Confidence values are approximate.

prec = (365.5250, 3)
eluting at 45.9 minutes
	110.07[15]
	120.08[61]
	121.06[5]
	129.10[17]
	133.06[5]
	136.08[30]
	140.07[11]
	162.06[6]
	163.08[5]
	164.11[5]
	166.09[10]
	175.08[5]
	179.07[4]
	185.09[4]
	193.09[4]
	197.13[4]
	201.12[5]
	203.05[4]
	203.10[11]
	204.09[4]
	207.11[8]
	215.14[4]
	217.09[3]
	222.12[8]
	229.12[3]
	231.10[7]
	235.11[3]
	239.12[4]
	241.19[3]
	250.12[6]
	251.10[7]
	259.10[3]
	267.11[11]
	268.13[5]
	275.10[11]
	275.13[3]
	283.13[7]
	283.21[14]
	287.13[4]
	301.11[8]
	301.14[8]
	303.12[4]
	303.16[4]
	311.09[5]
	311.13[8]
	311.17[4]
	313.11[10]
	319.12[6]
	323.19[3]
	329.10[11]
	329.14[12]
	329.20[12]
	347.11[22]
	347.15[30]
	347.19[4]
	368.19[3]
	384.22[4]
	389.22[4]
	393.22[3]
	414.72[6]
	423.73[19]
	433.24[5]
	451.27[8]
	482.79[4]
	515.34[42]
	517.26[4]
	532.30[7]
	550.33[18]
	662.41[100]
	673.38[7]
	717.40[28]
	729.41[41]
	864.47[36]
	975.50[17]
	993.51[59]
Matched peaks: 120.08 imm F, 166.09 y1+, 203.10 a2+, 231.10 b2+, 323.19 y5-NH3++, 389.22 y6++, 393.22 y3+, 532.30 y4-NH3+, 662.41 y5+, 864.47 y7+, 975.50 y8-H2O+, 993.51 y8+
Candidate peptides:
1. TESDLRRAF - very high
Mods: none | Chemical formula: C46H75N15O16 | Calculated mass: 1093.5516 Da | Error: +1.4 ppm | Matched intensity: 35% | Source protein: RNA-binding protein 15 (RBM15, Q96T37) | Protein positions: 386-394 | Protein's organism: Homo sapiens

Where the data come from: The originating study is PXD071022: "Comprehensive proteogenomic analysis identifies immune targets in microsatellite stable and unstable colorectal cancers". Source organism: Homo sapiens. Sample details: material: primary tumor tissue (colon); clinical group: colorectal signet ring cell carcinoma; extract: HLA class I peptides (W6/32 immunoprecipitation). Digestion enzyme: none used. The instrument used was Orbitrap Ascend.